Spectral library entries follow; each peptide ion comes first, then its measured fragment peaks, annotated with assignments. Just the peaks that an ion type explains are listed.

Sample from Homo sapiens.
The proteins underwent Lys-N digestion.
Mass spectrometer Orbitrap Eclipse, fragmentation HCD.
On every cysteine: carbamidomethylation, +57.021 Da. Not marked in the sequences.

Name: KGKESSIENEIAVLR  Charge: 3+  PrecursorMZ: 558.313
175.119 19 y1
288.202 11 y2
387.270 19 y3
458.308 100 y4
487.253 7 b9²⁺
551.776 13 b10²⁺
571.392 68 y5
599.312 7 b6-H2O
617.325 11 b6
700.430 22 y6
730.412 12 b7
814.482 38 y7
859.448 25 b8
943.518 15 y8
973.488 15 b9
1102.531 12 b10
Reliability: confident, 99%